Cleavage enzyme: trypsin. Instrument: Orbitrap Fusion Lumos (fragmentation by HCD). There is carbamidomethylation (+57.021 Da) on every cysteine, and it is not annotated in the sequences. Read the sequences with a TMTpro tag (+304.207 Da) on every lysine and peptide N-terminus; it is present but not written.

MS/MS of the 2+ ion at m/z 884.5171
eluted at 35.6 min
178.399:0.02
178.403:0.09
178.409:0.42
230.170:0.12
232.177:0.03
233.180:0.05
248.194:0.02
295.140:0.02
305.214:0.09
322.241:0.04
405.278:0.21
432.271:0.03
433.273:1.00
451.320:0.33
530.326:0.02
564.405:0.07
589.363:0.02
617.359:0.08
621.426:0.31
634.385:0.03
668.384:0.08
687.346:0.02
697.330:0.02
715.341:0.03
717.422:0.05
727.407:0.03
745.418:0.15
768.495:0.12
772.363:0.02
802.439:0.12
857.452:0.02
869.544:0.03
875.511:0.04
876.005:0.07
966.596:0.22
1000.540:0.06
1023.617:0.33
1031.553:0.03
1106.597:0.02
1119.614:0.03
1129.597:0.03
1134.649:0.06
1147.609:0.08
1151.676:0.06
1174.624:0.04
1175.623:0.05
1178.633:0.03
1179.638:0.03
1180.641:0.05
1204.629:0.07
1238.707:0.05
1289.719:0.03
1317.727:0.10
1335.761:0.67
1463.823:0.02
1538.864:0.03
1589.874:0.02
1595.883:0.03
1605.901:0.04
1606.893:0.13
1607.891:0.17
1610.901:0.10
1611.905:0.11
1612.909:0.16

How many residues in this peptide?
A total of 11 residues.

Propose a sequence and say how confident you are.
QPSQGPTFGIK (99%)

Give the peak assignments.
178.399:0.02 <unknown>
178.403:0.09 <unknown>
178.409:0.42 <unknown>
230.170:0.12 <unknown>
232.177:0.03 <unknown>
233.180:0.05 <unknown>
248.194:0.02 <unknown>
295.140:0.02 <unknown>
305.214:0.09 <tag ion>
322.241:0.04 <unknown>
405.278:0.21 <a1+>
432.271:0.03 <unknown>
433.273:1.00 <b1+>
451.320:0.33 <y1+>
530.326:0.02 <b2+>
564.405:0.07 <y2+>
589.363:0.02 <a3+>
617.359:0.08 <b3+>
621.426:0.31 <y3+>
634.385:0.03 <unknown>
668.384:0.08 <y10++>
687.346:0.02 <unknown>
697.330:0.02 <unknown>
715.341:0.03 <unknown>
717.422:0.05 <a4+>
727.407:0.03 <b4-H2O+>
745.418:0.15 <b4+>
768.495:0.12 <y4+>
772.363:0.02 <unknown>
802.439:0.12 <b5+>
857.452:0.02 <unknown>
869.544:0.03 <y5+>
875.511:0.04 <precursor-H2O++>
876.005:0.07 <precursor-NH3++>
966.596:0.22 <y6+>
1000.540:0.06 <b7+>
1023.617:0.33 <y7+>
1031.553:0.03 <unknown>
1106.597:0.02 <unknown>
1119.614:0.03 <a8+>
1129.597:0.03 <b8-H2O+>
1134.649:0.06 <y8-NH3+>
1147.609:0.08 <b8+>
1151.676:0.06 <y8+>
1174.624:0.04 <unknown>
1175.623:0.05 <unknown>
1178.633:0.03 <unknown>
1179.638:0.03 <unknown>
1180.641:0.05 <unknown>
1204.629:0.07 <b9+>
1238.707:0.05 <y9+>
1289.719:0.03 <unknown>
1317.727:0.10 <unknown>
1335.761:0.67 <y10+>
1463.823:0.02 <unknown>
1538.864:0.03 <unknown>
1589.874:0.02 <unknown>
1595.883:0.03 <unknown>
1605.901:0.04 <unknown>
1606.893:0.13 <unknown>
1607.891:0.17 <unknown>
1610.901:0.10 <unknown>
1611.905:0.11 <unknown>
1612.909:0.16 <unknown>

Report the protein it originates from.
C-1-tetrahydrofolate synthase, cytoplasmic (MTHFD1, P11586), residues 411 to 421.

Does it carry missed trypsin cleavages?
Missed cleavages: none.

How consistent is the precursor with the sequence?
With a calculated m/z of 884.5161, the error comes to +1.1 ppm.

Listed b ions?
b1, b2, b3, b4, b5, b7, b8 and b9.